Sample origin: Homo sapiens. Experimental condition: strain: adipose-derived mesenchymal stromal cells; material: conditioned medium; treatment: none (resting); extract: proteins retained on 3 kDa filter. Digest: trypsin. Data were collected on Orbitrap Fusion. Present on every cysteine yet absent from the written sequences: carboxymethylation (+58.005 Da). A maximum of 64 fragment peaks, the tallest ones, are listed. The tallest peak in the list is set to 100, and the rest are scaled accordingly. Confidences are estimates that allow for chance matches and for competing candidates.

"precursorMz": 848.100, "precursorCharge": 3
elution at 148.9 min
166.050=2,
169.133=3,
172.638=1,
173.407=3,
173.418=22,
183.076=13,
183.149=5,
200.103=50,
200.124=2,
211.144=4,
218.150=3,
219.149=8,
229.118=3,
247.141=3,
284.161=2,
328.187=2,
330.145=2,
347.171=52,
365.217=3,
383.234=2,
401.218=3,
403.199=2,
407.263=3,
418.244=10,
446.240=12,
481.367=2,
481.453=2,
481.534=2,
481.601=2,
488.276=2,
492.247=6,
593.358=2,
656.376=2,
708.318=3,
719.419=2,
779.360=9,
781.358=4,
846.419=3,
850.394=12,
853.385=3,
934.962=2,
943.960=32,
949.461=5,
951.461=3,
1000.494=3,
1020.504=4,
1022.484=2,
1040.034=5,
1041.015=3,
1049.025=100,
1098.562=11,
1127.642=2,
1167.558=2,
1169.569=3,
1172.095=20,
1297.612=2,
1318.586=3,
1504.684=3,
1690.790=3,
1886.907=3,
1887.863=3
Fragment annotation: 183.08 is b2-NH3, 183.15 is int PL-CO, 200.10 is b2, 211.14 is int PL, 218.15 is y2, 219.15 is int FV-CO, 247.14 is int FV, 284.16 is int PVS, 330.15 is b3-NH3, 347.17 is b3, 407.26 is int VPLP, 418.24 is a4, 446.24 is b4, 492.25 is y4, 656.38 is b6, 708.32 is y6, 779.36 is y7, 850.39 is y8, 934.96 is y18-H2O^2+, 943.96 is y18^2+, 949.46 is y9, 1000.49 is y19^2+, 1020.50 is y10, 1040.03 is y20-H2O^2+, 1049.03 is y20^2+, 1098.56 is y21^2+, 1167.56 is y11, 1172.10 is y22^2+, 1318.59 is y12, 1504.68 is y14, 1690.79 is y16, 1886.91 is y18
Candidate: AQFVPLPVSVSVEFAVAATDCIAK plus a sodium ion in place of a proton (+21.982 Da), site not determined
Match confidence: very likely
Close rivals: none close
Organism: Bos taurus; Precursor neutral mass: 2541.278 Da